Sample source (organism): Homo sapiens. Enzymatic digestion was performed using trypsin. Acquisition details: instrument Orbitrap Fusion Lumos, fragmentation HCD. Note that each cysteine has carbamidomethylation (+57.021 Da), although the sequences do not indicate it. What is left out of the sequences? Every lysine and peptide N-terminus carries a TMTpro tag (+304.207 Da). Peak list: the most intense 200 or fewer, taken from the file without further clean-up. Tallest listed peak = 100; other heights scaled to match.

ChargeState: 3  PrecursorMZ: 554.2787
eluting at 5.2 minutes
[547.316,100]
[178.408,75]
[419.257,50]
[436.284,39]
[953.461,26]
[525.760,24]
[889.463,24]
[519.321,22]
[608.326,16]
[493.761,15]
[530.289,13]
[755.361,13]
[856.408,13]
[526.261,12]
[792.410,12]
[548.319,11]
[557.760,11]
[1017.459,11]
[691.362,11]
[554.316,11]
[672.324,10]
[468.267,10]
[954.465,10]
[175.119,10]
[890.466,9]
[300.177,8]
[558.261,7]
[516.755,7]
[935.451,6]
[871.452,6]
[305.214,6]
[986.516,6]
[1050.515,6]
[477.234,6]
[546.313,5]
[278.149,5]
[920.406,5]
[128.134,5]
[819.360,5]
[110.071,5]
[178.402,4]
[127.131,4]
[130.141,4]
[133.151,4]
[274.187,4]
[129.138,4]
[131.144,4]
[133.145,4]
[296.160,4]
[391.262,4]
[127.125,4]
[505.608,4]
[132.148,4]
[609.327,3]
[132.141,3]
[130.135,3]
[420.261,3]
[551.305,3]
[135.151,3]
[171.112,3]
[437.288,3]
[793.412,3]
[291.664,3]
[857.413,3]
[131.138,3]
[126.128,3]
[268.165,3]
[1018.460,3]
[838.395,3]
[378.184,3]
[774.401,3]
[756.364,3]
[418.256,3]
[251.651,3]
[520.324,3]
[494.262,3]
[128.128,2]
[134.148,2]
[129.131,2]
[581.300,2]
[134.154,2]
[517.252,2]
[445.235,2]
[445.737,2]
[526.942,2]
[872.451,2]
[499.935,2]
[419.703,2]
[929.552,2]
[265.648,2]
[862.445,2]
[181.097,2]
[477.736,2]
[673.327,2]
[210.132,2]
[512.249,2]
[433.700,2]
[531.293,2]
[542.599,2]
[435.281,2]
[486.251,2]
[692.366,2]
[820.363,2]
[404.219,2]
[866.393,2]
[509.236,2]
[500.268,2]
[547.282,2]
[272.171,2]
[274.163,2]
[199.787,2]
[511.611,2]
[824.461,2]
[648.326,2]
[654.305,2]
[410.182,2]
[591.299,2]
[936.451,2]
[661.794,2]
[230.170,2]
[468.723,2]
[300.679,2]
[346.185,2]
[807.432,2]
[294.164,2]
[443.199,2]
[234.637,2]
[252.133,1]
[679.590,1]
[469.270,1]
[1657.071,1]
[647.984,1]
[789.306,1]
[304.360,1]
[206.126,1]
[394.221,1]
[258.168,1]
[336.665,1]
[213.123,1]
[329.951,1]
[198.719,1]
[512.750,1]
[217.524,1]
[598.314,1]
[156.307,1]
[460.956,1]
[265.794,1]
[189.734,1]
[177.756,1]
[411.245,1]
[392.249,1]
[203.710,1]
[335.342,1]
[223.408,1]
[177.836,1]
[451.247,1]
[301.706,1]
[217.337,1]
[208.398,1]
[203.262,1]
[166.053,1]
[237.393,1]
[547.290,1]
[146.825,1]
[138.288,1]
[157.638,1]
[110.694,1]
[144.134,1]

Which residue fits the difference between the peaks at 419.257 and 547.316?
Gap of 128.059 observed, consistent with residue mass 128.059 for glutamine (Q).

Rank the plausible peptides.
* NQPPTM(+15.99)GM(+15.99)GHVR | 99%

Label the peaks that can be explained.
547.316	b2
419.257	b1
953.461	y9-CH4SO
525.760	y10-CH4SO++
519.321	a2
608.326	y6-CH4SO
530.289	b2-NH3
755.361	y7-CH4SO
856.408	y8-CH4SO
526.261	y10-CH4SO++ 13C
548.319	b2 13C
557.760	y10++
1017.459	y9
672.324	y6
468.267	y4
954.465	y9-CH4SO 13C
175.119	y1
558.261	y10++ 13C
305.214	intact tag
1050.515	y10-CH4SO
477.234	y9-CH4SO++
278.149	int. PPT-H2O
920.406	y8
128.134	reporter
819.360	y7
110.071	Imm-H
127.131	reporter
130.141	reporter
133.151	reporter
274.187	y2
129.138	reporter
131.144	reporter
133.145	reporter
296.160	int. PPT
391.262	a1
127.125	reporter
132.148	reporter
609.327	y6-CH4SO 13C
132.141	reporter
130.135	reporter
420.261	b1 13C
551.305	y5-CH4SO
135.151	reporter
857.413	y8-CH4SO 13C
131.138	reporter
126.128	reporter
1018.460	y9 13C
378.184	y7-CH4SO++
756.364	y7-CH4SO 13C
520.324	a2 13C
128.128	reporter
134.148	reporter
129.131	reporter
134.154	reporter
477.736	y9-CH4SO++ 13C
673.327	y6 13C
531.293	b2-NH3 13C
820.363	y7 13C
509.236	y9++
824.461	b5-H2O
410.182	y7++
234.637	y4++
469.270	y4 13C
206.126	y3++
394.221	y3-NH3
336.665	y6++
411.245	y3

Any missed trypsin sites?
There are none.

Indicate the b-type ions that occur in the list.
b1 and b2.

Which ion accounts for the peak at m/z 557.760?
Ion y10++ is the peak at m/z 557.760: the last 10 residues (PPTMGMGHVR), charge 2+.